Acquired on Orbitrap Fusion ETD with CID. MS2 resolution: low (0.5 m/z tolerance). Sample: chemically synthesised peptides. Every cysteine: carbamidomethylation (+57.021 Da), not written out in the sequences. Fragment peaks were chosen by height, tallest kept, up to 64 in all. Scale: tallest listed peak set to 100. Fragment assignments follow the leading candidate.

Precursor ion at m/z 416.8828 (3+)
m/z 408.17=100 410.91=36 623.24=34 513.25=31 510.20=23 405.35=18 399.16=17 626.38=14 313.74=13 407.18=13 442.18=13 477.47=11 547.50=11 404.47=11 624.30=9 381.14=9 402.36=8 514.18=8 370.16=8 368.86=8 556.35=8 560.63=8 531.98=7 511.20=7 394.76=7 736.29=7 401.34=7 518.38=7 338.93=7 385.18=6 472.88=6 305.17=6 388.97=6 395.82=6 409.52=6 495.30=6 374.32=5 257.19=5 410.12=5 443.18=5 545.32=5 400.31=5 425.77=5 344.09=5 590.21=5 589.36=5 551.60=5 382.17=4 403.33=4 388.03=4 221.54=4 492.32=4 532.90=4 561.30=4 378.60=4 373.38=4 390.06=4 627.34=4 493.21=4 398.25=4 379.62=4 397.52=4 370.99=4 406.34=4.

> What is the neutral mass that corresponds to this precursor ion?
Evaluating 3 × (m/z − 1.00728) gives 1247.627 Da.

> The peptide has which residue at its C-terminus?
K, that is, lysine.

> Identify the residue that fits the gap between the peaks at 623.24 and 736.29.
Gap 113.05: leucine or isoleucine (L/I), residue mass 113.08.

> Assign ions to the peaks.
ion	m/z
y3	305.17
y4	442.18
y5	513.25
y6	626.38
y6++	313.74
y7++	370.16
b3	381.14
b4	510.20
b5	623.24
b6	736.29
b7++	404.47
y10-H2O++	547.50
parent-H2O+++	410.91
y4 iso1	443.18
b4 iso1	511.20
y5 iso1	514.18
b5 iso1	624.30
y6 iso1	627.34

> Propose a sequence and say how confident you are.
HQDELLAHTGK 99%

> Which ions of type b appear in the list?
b3, b4, b5, b6 and b7.

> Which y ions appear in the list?
y3, y4, y5, y6 and y7.

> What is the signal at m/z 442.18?
The peak at m/z 442.18 comes from y4, that is, the last 4 residues (HTGK), charge 1+.